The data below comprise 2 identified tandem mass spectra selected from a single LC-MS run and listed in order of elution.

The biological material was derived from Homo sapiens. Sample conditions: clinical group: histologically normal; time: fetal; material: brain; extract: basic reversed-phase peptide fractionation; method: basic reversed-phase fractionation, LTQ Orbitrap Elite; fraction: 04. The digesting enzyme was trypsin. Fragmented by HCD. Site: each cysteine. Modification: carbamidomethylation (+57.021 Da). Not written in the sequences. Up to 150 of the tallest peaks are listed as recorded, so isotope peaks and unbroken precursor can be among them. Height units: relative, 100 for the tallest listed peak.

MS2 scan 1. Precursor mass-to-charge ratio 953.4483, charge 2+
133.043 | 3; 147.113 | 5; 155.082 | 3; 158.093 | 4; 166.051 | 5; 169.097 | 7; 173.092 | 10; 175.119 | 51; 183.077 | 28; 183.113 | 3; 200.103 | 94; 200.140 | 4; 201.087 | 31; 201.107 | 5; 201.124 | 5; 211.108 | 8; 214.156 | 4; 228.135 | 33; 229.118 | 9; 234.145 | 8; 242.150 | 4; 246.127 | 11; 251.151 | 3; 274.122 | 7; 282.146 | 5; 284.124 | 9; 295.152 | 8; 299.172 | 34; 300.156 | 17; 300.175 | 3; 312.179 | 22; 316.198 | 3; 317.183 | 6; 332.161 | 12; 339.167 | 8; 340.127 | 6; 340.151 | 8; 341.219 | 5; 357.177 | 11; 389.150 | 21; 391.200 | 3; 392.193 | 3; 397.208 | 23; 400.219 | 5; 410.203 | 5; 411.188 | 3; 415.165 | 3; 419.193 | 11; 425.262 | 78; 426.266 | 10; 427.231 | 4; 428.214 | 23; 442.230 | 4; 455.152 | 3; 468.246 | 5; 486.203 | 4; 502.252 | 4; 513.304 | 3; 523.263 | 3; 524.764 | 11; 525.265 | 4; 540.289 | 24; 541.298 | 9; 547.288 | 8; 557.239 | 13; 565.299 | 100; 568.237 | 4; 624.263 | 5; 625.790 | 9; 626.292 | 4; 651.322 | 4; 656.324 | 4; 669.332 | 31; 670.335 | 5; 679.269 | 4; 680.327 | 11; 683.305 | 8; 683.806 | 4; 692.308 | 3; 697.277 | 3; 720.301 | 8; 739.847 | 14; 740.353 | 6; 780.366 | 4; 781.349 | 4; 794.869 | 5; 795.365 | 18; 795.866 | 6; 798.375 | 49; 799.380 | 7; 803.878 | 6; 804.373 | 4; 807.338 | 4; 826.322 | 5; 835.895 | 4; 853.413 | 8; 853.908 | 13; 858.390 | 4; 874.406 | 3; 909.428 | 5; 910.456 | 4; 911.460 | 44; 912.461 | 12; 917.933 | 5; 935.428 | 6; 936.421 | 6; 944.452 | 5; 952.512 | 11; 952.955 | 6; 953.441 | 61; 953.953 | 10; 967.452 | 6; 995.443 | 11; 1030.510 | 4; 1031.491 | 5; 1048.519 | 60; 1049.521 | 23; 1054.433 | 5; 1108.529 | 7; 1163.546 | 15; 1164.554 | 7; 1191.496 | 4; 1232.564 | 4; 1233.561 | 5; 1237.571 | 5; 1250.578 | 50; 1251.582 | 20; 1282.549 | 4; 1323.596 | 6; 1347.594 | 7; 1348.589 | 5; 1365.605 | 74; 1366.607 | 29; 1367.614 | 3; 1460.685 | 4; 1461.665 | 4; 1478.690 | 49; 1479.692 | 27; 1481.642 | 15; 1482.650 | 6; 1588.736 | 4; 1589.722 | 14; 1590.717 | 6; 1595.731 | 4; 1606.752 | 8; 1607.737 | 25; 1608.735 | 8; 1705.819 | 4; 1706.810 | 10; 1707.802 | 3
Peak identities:
158.093 → y1-NH3
173.092 → a2
175.119 → y1
183.077 → b2-H2O
200.140 → VQ-CO internal
201.087 → b2
201.124 → Q[+0.9840]V-CO internal
214.156 → QL-CO internal
228.135 → VQ internal
229.118 → Q[+0.9840]V internal
242.150 → QL internal
251.151 → HL internal
282.146 → b3-H2O
295.152 → y2-NH3
300.156 → b3
312.179 → y2
340.127 → SDH internal
341.219 → VQL internal
357.177 → Q[+0.9840]VQ internal
400.219 → a4
410.203 → b4-H2O
411.188 → b4-NH3
425.262 → y3
426.266 → y3 M+1
428.214 → b4
455.152 → DSDH internal
523.263 → y4-NH3
524.764 → y8^2
525.265 → y8^2 M+1
540.289 → y4
541.298 → y4 M+1
625.790 → y10^2
626.292 → y10^2 M+1
651.322 → y5-H2O
656.324 → b6
669.332 → y5
670.335 → y5 M+1
683.305 → y11^2
683.806 → y11^2 M+1
739.847 → y12^2
740.353 → y12^2 M+1
780.366 → y6-H2O
781.349 → y6-NH3
794.869 → y13-H2O^2
795.365 → y13-NH3^2
795.866 → y13-NH3^2 M+1
798.375 → y6
799.380 → y6 M+1
803.878 → y13^2
804.373 → y13^2 M+1
853.413 → y14^2
853.908 → y14^2 M+1
858.390 → b8
909.428 → y15-NH3^2
911.460 → y7
912.461 → y7 M+1
917.933 → y15^2
944.452 → p-H2O^2
967.452 → a9
995.443 → b9
1030.510 → y8-H2O
1031.491 → y8-NH3
1048.519 → y8
1049.521 → y8 M+1
1108.529 → b10
1163.546 → y9
1164.554 → y9 M+1
1232.564 → y10-H2O
1233.561 → y10-NH3
1237.571 → b11
1250.578 → y10
1251.582 → y10 M+1
1347.594 → y11-H2O
1348.589 → y11-H2O M+1
1365.605 → y11
1366.607 → y11 M+1
1367.614 → y11 M+2
1460.685 → y12-H2O
1461.665 → y12-NH3
1478.690 → y12
1479.692 → y12 M+1
1481.642 → b13
1482.650 → b13 M+1
1588.736 → y13-H2O
1589.722 → y13-NH3
1590.717 → y13-NH3 M+1
1606.752 → y13
1705.819 → y14
Shortlist:
* AQ[+0.9840]VQLDSDHLEEDIHR	85%
* AQVQ[+0.9840]LDSDHLEEDIHR	10%
Localization is not certain.
PTMs: deamidation on Q2
Calculated monoisotopic mass: 1904.8864 Da
Error: -2.3 ppm
Source protein: Neurofilament medium polypeptide (NEFM, P07197)
Measured neutral mass: 1904.882 Da
Residues whose order the peaks leave open: none

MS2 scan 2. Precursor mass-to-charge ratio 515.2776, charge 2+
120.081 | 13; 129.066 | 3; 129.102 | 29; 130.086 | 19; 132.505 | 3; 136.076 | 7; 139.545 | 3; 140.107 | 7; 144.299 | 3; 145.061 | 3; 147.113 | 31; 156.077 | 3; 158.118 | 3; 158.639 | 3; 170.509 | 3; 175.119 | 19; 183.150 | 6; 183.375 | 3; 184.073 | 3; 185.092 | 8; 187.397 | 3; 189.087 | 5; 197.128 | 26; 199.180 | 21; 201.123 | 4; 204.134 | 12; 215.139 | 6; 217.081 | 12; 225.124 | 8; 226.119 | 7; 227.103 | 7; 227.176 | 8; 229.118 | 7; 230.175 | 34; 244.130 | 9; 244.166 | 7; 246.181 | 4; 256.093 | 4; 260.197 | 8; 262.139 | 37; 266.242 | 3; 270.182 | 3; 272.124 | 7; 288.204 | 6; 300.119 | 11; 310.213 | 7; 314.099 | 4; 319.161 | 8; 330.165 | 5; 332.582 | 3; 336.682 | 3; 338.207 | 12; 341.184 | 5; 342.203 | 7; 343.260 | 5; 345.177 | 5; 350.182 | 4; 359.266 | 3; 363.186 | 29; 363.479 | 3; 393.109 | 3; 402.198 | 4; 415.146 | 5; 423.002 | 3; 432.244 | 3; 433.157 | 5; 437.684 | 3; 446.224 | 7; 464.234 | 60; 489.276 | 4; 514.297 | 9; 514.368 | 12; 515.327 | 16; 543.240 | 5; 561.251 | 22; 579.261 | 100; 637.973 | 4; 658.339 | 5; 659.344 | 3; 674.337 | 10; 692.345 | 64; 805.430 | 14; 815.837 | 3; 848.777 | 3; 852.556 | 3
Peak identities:
129.102 → y1-H2O
130.086 → y1-NH3
147.113 → y1
189.087 → DT-CO internal
197.128 → a2
199.180 → LL-CO internal
201.123 → LD-CO internal
217.081 → DT internal
225.124 → b2
227.176 → LL internal
229.118 → LD internal
244.130 → y2-H2O
262.139 → y2
310.213 → a3
330.165 → LDT internal
338.207 → b3
342.203 → LLD internal
345.177 → y3-H2O
363.186 → y3
433.157 → DTTD internal
446.224 → y4-H2O
464.234 → y4
561.251 → y5-H2O
579.261 → y5
674.337 → y6-H2O
692.345 → y6
805.430 → y7
Shortlist:
* [-17.0265]-QLLLDTTDK	99%
PTMs: cyclisation to pyroglutamate on the N-terminus
Calculated monoisotopic mass: 1028.5390 Da
Error: +1.6 ppm
Source protein: Spectrin beta chain, non-erythrocytic 2 (SPTBN2, O15020)
Measured neutral mass: 1028.541 Da
Residues whose order the peaks leave open: Q1-L2